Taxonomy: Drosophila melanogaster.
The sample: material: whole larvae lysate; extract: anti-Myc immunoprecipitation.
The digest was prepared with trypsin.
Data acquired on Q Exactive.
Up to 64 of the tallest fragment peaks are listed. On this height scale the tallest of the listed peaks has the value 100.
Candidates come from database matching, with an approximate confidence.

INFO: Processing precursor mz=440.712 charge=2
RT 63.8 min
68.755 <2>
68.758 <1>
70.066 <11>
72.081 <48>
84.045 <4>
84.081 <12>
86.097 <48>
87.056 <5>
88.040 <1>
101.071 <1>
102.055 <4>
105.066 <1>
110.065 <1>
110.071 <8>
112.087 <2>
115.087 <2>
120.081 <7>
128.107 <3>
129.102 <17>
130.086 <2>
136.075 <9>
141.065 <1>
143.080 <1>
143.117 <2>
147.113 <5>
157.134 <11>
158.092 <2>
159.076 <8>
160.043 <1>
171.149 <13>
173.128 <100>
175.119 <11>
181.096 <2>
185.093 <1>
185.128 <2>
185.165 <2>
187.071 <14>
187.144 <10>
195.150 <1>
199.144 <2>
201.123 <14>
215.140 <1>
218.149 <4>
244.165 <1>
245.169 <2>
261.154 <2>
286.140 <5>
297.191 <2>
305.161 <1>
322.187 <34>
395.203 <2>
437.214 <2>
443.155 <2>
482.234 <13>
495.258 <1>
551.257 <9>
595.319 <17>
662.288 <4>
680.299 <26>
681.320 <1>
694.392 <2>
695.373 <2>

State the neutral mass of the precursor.
Multiplying (m/z − 1.00728) by 2 gives a neutral mass of 879.409 Da.

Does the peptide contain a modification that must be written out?
No reportable modification.

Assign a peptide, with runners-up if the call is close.
SIENDFR
Reliability: 0.98

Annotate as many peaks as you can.
84.045 [immonium E-18]; 86.097 [immonium L/I]; 87.056 [immonium N]; 88.040 [immonium D]; 102.055 [immonium E]; 112.087 [immonium R-17]; 120.081 [immonium F]; 158.092 [y1-17]; 173.128 [a2]; 175.119 [y1]; 201.123 [b2]; 305.161 [y2-17]; 322.187 [y2]; 437.214 [y3]; 551.257 [y4]; 662.288 [y5-18]; 680.299 [y5]